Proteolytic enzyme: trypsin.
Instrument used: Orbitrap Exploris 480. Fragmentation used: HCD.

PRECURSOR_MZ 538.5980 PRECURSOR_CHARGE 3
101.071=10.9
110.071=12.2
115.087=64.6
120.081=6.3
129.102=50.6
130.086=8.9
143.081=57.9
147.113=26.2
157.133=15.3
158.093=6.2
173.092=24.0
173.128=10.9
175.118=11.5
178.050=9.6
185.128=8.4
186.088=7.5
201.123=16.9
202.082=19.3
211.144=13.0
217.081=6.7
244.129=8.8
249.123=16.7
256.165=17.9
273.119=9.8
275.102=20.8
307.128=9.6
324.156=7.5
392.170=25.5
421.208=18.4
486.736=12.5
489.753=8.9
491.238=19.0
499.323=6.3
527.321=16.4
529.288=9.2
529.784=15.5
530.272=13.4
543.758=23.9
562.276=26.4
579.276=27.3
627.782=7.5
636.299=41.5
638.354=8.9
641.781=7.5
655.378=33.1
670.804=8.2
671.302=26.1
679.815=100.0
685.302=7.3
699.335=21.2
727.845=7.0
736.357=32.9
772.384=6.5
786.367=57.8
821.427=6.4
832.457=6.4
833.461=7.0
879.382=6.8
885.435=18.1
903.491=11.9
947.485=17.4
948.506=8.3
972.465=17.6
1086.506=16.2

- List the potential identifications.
  AALSNANSVSHAVGC(+57.02)R (0.99)

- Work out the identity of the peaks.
  110.071: immonium H
115.087: a2+
143.081: b2+
157.133: int AL-CO
158.093: y1-NH3+
173.128: int LS-CO
175.118: y1+
185.128: int AL
186.088: int NA
201.123: int LS
202.082: int SN
256.165: b3+
273.119: int SNA
392.170: y3+
486.736: y9++
491.238: y4+
543.758: y10++
562.276: y5+
579.276: y11++
627.782: y12-NH3++
636.299: y12++
670.804: y13-H2O++
671.302: y13-NH3++
679.815: y13++
699.335: y6+
727.845: y14-NH3++
736.357: y14++
786.367: y7+
885.435: y8+
972.465: y9+
1086.506: y10+

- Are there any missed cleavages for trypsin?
  No.